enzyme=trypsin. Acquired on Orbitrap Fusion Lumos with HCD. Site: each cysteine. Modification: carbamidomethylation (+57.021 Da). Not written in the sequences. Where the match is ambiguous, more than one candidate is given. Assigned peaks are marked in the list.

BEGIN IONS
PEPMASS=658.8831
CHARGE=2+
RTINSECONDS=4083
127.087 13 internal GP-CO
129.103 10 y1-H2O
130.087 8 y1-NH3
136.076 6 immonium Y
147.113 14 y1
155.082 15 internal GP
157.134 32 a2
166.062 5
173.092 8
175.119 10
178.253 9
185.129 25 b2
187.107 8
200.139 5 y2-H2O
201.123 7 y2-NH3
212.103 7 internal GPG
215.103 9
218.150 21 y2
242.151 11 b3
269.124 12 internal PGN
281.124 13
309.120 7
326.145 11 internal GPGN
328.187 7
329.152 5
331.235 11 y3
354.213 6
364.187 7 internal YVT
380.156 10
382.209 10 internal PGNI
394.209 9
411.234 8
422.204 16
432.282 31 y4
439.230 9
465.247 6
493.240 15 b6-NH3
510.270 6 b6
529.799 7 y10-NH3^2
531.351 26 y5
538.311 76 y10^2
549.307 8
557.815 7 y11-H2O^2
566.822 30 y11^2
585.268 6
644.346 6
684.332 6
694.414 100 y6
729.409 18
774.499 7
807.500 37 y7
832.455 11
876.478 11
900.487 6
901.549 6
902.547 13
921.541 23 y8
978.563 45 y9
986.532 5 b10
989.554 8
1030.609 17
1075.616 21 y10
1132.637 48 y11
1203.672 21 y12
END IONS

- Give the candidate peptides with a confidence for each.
  1. IAGPGNIYVTLAK 0.99

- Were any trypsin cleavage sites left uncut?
  Zero.

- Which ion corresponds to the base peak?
  m/z 694.414, ion y6, the last 6 residues (YVTLAK), charge 1+.